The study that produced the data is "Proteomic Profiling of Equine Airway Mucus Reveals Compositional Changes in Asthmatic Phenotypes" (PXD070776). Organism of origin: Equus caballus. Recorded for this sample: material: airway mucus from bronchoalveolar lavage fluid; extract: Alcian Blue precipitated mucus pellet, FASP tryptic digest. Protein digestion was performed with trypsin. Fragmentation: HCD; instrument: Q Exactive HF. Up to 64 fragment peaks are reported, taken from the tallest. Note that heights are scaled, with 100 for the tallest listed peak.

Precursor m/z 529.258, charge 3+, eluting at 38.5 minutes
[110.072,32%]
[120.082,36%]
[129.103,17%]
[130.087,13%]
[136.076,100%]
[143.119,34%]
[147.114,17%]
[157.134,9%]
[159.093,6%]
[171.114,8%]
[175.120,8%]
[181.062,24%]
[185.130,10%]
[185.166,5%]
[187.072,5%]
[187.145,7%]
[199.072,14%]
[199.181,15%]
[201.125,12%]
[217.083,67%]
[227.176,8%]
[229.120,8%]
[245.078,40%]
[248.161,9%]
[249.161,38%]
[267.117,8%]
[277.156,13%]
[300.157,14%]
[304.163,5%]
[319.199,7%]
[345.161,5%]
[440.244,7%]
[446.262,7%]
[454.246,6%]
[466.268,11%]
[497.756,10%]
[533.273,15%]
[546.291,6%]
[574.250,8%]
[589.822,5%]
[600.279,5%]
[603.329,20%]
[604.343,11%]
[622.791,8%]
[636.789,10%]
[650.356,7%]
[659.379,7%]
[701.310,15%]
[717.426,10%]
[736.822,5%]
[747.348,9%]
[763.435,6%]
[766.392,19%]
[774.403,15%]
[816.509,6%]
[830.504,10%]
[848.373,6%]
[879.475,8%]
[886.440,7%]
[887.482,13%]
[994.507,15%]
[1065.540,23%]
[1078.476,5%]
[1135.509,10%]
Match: DEYLADLYHFATK
Conf.: 99%
Modifications: none | Formula: C74H104N16O23 | Cleavages seen: 11 of 12 | Organism: Equus caballus | Observed mass: 1584.752 Da | Order taken from the database: D1-E2
Ions assigned: 110.072 is imm. H; 120.082 is imm. F; 129.103 is y1-18; 130.087 is y1-17; 136.076 is imm. Y; 147.114 is y1; 157.134 is LA-28 internal; 185.130 is LA internal; 187.072 is AD internal; 201.125 is DL-28 internal; 217.083 is a2; 229.120 is DL internal; 245.078 is b2; 248.161 is y2; 249.161 is YL-28 internal; 277.156 is YL internal; 300.157 is LAD internal; 319.199 is y3; 440.244 is y7^2; 466.268 is y4; 497.756 is y8^2; 533.273 is y9^2; 574.250 is b5-18; 589.822 is y10^2; 603.329 is y5; 766.392 is y6; 879.475 is y7; 994.507 is y8; 1065.540 is y9